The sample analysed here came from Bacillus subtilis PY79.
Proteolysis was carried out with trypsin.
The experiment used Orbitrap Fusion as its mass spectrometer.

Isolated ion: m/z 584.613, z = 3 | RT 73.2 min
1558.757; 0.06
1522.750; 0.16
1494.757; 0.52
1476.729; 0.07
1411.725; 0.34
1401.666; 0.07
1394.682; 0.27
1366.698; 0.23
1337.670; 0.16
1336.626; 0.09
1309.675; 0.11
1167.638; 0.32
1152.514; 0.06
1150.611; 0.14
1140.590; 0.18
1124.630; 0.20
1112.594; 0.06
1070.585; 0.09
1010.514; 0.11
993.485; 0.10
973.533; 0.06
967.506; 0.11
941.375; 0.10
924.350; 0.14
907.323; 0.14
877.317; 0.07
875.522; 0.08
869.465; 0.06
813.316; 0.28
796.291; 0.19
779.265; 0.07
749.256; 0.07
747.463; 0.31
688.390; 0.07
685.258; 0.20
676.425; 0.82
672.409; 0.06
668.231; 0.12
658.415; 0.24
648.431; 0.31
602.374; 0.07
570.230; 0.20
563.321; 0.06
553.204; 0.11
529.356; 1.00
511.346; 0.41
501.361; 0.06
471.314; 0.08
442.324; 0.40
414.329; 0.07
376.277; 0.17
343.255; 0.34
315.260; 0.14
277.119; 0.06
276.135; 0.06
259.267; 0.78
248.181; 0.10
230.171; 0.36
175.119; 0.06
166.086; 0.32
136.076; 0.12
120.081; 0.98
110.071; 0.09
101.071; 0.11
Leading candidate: [TMT6plex]-LVSFAEQNM[Oxidation]GGGQF, carrying a sodium ion in place of a proton (+21.982 Da) at an undetermined site
How sure: 85%
Taxon: Bacillus subtilis
Matched peaks: 166.086 = y(1) +F; 343.255 = b(1) +[TMT6plex]-L; 442.324 = b(2) +V; 529.356 = b(3) +S; 676.425 = b(4) +F; 747.463 = b(5) +A; 1140.590 = b(8) +E[Cation:Na]QN; 1401.666 = b(11) +M[Oxidation]GG; 276.135 = y(2)-H2O; 277.119 = y(2)-NH3; 941.375 = y(9)-CH4SO; 511.346 = b(3)-H2O; 658.415 = b(4)-H2O; 1337.670 = b(11)-CH4SO; 1522.750 = b(13)-CH4SO; 315.260 = a(1); 414.329 = a(2); 501.361 = a(3); 648.431 = a(4); 1112.594 = a(8); 101.071 = Imm-Q; 120.081 = Imm-F; 230.171 = cleaved tag